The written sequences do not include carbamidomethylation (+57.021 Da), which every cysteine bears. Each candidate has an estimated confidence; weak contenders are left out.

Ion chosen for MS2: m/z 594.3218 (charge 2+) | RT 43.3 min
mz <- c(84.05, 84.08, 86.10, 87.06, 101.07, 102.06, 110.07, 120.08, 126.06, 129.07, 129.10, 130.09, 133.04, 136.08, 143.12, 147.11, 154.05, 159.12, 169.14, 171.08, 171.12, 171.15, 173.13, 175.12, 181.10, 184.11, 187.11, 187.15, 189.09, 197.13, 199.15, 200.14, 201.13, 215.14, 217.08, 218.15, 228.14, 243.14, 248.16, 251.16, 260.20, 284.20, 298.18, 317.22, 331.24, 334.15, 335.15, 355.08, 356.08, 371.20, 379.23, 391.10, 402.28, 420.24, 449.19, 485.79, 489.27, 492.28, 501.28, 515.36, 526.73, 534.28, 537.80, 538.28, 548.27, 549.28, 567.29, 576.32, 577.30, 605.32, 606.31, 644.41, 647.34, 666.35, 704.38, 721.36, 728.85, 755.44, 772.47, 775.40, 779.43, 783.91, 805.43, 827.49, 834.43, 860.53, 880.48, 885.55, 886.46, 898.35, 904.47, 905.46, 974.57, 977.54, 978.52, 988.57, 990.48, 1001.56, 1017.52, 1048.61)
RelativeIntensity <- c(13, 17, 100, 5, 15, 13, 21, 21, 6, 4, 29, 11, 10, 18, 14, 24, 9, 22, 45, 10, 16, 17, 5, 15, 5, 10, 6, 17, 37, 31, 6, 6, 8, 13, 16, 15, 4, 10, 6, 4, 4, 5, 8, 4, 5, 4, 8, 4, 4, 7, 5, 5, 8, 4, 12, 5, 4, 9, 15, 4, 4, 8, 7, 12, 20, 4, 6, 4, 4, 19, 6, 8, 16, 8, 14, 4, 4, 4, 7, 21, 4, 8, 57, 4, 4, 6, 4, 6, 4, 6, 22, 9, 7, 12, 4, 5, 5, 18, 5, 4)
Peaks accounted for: 84.05 = E-H2O immonium, 86.10 = L/I immonium, 87.06 = N immonium, 101.07 = Q immonium, 102.06 = E immonium, 133.04 = C(cam) immonium, 143.12 = a2, 171.12 = b2, 175.12 = y1, 284.20 = b3, 335.15 = y2, 371.20 = internal LEQ, 449.19 = y3, 548.27 = y4, 647.34 = y5, 775.40 = y6, 1017.52 = y8
Sequence: GILEQVVNCR
ID confidence: good
Modified residues: only the fixed ones | Chemical formula: C49H86N16O16S | Monoisotopic mass: 1186.6128 Da | Mass error: +13.6 ppm | Matched intensity: 26% | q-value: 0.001 | Protein's organism: Homo sapiens | Measured neutral mass: 1186.629 Da | Specificity: one end was not made by the enzyme | Order not fixed by the main ion series: G1-I2

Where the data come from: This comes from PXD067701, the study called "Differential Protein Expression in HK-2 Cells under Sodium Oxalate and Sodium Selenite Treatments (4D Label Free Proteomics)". Species of origin: Homo sapiens. Sample details: strain: HK-2; material: cells. The proteins had been digested by trypsin. Fragmentation by HCD; spectra measured on Q Exactive.